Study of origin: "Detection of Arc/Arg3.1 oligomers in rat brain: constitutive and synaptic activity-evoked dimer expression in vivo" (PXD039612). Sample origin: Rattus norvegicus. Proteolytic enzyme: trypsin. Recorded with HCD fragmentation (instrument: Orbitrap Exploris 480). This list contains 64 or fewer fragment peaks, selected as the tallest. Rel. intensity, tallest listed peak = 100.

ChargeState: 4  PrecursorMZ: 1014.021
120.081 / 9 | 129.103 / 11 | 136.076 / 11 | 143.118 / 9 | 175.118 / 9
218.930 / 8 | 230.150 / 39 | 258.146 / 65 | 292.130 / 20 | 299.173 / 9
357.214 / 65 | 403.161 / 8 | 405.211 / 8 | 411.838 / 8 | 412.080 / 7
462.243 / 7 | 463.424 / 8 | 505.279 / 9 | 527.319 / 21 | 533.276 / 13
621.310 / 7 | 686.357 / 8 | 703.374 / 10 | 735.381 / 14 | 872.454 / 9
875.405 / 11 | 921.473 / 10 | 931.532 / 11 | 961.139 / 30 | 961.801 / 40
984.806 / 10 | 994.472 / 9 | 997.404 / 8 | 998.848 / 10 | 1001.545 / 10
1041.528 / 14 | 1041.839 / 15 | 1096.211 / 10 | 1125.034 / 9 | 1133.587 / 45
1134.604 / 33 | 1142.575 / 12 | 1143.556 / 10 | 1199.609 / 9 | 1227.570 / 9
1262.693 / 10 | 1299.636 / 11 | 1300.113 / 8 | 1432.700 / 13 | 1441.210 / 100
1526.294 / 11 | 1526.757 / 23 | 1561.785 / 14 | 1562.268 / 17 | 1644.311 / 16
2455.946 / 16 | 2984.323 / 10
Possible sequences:
1) [Carbamidomethyl]-SLVIGLQYAGIPSVNSLHSVYNFC[Carbamidomethyl]DKPWVFAQMVR (confidence 0.35)
Labelled peaks: 175.118: y1 +R, 533.276: y4 +QMV, 1133.587: y9, 1299.636: y21^2, 1441.210: y24^2 +PSV, 961.139: y24^3, 998.848: y25^3 +I, 1561.785: y27^2 +AG, 1041.528: y27^3, 258.146: b2 +[Carbamidomethyl]-SL, 357.214: b3 +V, 527.319: b5 +IG, 931.532: b8 +LQY, 1432.700: y24-NH3^2, 230.150: a2, 292.130: int. QY, 299.173: int. GLQ, 120.081: imm(F), 136.076: imm(Y)